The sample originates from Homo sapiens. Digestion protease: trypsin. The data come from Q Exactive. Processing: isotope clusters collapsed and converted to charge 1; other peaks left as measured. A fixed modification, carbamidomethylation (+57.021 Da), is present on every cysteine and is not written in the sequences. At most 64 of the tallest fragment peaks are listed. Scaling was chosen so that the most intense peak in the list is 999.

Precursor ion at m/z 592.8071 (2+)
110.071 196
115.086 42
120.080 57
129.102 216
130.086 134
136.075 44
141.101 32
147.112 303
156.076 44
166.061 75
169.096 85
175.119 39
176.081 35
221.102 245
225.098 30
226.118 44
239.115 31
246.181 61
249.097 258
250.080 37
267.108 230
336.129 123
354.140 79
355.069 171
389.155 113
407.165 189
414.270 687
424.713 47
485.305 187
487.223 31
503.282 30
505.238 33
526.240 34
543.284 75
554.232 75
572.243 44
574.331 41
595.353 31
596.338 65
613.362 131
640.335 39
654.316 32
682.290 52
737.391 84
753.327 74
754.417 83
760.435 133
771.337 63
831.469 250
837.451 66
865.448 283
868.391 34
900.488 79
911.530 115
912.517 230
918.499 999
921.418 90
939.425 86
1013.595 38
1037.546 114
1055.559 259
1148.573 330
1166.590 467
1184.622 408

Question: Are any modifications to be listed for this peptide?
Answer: Negative.

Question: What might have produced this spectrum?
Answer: EHSAFQAPAVK
Confidence: 99%

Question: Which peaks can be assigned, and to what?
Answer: 110.071 Imm-H; 120.080 Imm-F; 129.102 y1-H2O; 130.086 y1-NH3; 141.101 internal-AP-CO; 147.112 y1; 169.096 internal-AP; 225.098 internal-HS; 239.115 a2; 246.181 y2; 249.097 b2-H2O; 267.108 b2; 336.129 b3-H2O; 354.140 b3; 407.165 b4-H2O; 414.270 y4; 485.305 y5; 554.232 b5-H2O; 572.243 b5; 596.338 y6-NH3; 613.362 y6; 682.290 b6-H2O; 753.327 b7-H2O; 760.435 y7; 771.337 b7; 831.469 y8; 868.391 b8; 900.488 y9-H2O; 918.499 y9; 921.418 b9-H2O; 939.425 b9; 1037.546 y10-H2O; 1055.559 y10

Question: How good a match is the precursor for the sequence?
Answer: From the calculated m/z, 592.8066, an error of +0.9 ppm follows.

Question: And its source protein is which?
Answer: Translocating chain-associated membrane protein 1 (TRAM1, Q15629), residues 325 to 335.